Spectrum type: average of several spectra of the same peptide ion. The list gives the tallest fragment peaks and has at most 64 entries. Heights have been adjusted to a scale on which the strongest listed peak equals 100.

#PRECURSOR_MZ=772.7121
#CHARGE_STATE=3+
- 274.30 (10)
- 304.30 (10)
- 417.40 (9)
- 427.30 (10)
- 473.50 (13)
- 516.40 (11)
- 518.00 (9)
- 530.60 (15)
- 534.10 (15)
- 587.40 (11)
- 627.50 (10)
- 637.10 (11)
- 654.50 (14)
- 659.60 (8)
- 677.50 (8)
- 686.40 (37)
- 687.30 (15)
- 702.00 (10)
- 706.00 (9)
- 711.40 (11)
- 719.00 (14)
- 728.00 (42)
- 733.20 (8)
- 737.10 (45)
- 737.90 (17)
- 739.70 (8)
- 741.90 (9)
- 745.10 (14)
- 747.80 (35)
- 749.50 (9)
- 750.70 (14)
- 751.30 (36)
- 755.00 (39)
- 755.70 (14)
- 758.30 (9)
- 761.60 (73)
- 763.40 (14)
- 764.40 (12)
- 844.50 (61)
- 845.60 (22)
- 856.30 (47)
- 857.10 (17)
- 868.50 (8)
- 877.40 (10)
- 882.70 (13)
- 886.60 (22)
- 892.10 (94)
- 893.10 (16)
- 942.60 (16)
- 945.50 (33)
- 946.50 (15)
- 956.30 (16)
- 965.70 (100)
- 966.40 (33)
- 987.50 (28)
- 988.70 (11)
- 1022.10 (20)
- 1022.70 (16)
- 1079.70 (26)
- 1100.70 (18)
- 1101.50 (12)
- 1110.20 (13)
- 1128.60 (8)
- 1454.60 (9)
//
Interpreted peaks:
| m/z | ion |
|---|---|
| 274.30 | b3 |
| 473.50 | y9^2 |
| 534.10 | b5 |
| 637.10 | b11^2 |
| 677.50 | b12-H2O^2 |
| 686.40 | b12^2 |
| 728.00 | b13-H2O^2 |
| 733.20 | y20-H2O^3 |
| 737.10 | b13^2 |
| 844.50 | y8 |
| 845.60 | y8 isotope |
| 856.30 | y15^2 |
| 892.10 | y16^2 |
| 945.50 | y9 |
| 946.50 | y9 isotope |
| 956.30 | b17^2 |
| 965.70 | y17^2 |
| 1022.10 | y18^2 |
| 1079.70 | y19^2 |
Plausible peptides:
1. TGDLFAYM(ox)HYGVTPDILTSAK | very strong
Calculated mass: 2315.1144 Da; Intensity explained: 46%; Bonds covered: 9 of 20; Protein: Acetylornithine/succinyldiaminopimelate aminotransferase (argD, P18335); Species: Escherichia coli

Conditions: Species sampled: Escherichia coli. The fragments were produced by CID. Fragment masses are of low resolution, good to about 0.5 m/z.